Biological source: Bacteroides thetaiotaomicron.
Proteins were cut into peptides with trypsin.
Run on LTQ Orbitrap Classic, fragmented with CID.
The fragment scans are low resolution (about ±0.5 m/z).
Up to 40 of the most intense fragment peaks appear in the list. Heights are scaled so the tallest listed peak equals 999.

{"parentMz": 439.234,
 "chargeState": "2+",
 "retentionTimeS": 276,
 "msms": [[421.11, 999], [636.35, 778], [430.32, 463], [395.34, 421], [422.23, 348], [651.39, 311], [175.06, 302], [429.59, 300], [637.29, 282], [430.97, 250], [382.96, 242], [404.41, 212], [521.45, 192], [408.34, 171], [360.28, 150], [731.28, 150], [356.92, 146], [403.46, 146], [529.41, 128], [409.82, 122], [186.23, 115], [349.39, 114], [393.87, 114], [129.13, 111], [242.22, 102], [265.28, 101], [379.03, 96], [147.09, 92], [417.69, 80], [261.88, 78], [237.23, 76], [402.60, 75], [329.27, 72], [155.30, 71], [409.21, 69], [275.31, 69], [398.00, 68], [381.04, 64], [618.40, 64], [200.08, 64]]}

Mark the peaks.
147.09 y1, 349.39 y3, 521.45 y5, 636.35 y6, 382.96 y7 2+, 242.22 b2, 529.41 b5, 265.28 b5 2+, 731.28 b7, 129.13 y1-H2O, 618.40 y6-H2O, 329.27 a3, 430.32 prec-H2O 2+, 637.29 y6 13C

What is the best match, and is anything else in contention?
1. IKDGDTTK | confident, 98%

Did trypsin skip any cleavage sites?
1, C-terminal to K2.

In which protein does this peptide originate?
Outer membrane beta-barrel protein (BatF92_23920, A0A173VGV4), residues 107 to 114; number of other genes with the same peptide: 1.

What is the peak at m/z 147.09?
The peak at m/z 147.09 belongs to y1, i.e. the last residue (K), charge 1+.